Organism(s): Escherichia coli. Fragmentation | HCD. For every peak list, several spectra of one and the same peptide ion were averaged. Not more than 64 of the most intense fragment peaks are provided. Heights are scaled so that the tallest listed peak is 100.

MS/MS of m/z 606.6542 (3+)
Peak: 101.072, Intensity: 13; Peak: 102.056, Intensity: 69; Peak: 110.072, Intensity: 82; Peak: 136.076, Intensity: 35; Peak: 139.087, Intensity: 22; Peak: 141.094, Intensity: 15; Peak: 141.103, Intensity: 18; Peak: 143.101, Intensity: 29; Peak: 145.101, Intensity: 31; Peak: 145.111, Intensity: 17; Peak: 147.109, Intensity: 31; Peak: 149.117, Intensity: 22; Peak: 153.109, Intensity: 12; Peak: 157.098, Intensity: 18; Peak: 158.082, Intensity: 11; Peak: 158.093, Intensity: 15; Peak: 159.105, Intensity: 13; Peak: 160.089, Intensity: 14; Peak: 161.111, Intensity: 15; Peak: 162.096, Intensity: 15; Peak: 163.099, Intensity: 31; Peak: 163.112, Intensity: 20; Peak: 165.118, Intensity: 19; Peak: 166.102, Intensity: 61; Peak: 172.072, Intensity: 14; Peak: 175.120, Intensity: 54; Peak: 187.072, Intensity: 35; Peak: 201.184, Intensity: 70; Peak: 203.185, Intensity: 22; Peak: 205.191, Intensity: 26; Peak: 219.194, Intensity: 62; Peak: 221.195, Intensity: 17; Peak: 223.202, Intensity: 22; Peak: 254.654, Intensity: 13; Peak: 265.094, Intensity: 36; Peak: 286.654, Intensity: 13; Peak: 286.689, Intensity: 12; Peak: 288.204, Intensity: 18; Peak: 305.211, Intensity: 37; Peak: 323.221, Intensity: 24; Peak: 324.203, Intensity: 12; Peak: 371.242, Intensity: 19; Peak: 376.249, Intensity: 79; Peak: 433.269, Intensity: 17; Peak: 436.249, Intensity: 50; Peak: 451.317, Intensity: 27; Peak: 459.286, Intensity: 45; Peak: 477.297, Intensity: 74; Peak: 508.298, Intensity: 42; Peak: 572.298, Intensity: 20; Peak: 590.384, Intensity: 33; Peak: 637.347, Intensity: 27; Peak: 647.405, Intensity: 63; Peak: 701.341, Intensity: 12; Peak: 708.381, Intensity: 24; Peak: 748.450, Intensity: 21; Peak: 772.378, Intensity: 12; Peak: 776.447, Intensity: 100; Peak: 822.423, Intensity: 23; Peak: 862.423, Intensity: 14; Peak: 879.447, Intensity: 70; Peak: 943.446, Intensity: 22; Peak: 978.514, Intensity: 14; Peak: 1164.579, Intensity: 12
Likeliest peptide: [iTRAQ8plex]-ATLGEVGNAEHM[Oxidation]LR (confidence 0.99)
Calculated mass: 1816.9408 Da | Intensity explained: 52% | Cleavages seen: 11 of 13 | From protein: Large ribosomal subunit protein uL2 (rplB, P60422) | Species: Escherichia coli
Assigned peaks:
Peak: 101.072, Intensity: 13 <?>; Peak: 102.056, Intensity: 69 <immonium E>; Peak: 110.072, Intensity: 82 <immonium H>; Peak: 136.076, Intensity: 35 <?>; Peak: 139.087, Intensity: 22 <?>; Peak: 141.094, Intensity: 15 <?>; Peak: 141.103, Intensity: 18 <?>; Peak: 143.101, Intensity: 29 <?>; Peak: 145.101, Intensity: 31 <?>; Peak: 145.111, Intensity: 17 <?>; Peak: 147.109, Intensity: 31 <?>; Peak: 149.117, Intensity: 22 <?>; Peak: 153.109, Intensity: 12 <?>; Peak: 157.098, Intensity: 18 <?>; Peak: 158.082, Intensity: 11 <?>; Peak: 158.093, Intensity: 15 <y1-NH3>; Peak: 159.105, Intensity: 13 <?>; Peak: 160.089, Intensity: 14 <?>; Peak: 161.111, Intensity: 15 <?>; Peak: 162.096, Intensity: 15 <?>; Peak: 163.099, Intensity: 31 <?>; Peak: 163.112, Intensity: 20 <?>; Peak: 165.118, Intensity: 19 <?>; Peak: 166.102, Intensity: 61 <?>; Peak: 172.072, Intensity: 14 <?>; Peak: 175.120, Intensity: 54 <y1>; Peak: 187.072, Intensity: 35 <?>; Peak: 201.184, Intensity: 70 <?>; Peak: 203.185, Intensity: 22 <?>; Peak: 205.191, Intensity: 26 <?>; Peak: 219.194, Intensity: 62 <?>; Peak: 221.195, Intensity: 17 <?>; Peak: 223.202, Intensity: 22 <?>; Peak: 254.654, Intensity: 13 <y4-CH4SO++>; Peak: 265.094, Intensity: 36 <?>; Peak: 286.654, Intensity: 13 <y4++>; Peak: 286.689, Intensity: 12 <?>; Peak: 288.204, Intensity: 18 <y2>; Peak: 305.211, Intensity: 37 <cleaved tag>; Peak: 323.221, Intensity: 24 <?>; Peak: 324.203, Intensity: 12 <?>; Peak: 371.242, Intensity: 19 <y3-CH4SO>; Peak: 376.249, Intensity: 79 <b1>; Peak: 433.269, Intensity: 17 <?>; Peak: 436.249, Intensity: 50 <?>; Peak: 451.317, Intensity: 27 <?>; Peak: 459.286, Intensity: 45 <b2-H2O>; Peak: 477.297, Intensity: 74 <b2>; Peak: 508.298, Intensity: 42 <y4-CH4SO>; Peak: 572.298, Intensity: 20 <y4>; Peak: 590.384, Intensity: 33 <b3>; Peak: 637.347, Intensity: 27 <y5-CH4SO>; Peak: 647.405, Intensity: 63 <b4>; Peak: 701.341, Intensity: 12 <y5>; Peak: 708.381, Intensity: 24 <y6-CH4SO>; Peak: 748.450, Intensity: 21 <a5>; Peak: 772.378, Intensity: 12 <y6>; Peak: 776.447, Intensity: 100 <b5>; Peak: 822.423, Intensity: 23 <b13++>; Peak: 862.423, Intensity: 14 <?>; Peak: 879.447, Intensity: 70 <y8-CH4SO>; Peak: 943.446, Intensity: 22 <y8>; Peak: 978.514, Intensity: 14 <y9-CH4SO>; Peak: 1164.579, Intensity: 12 <y11-CH4SO>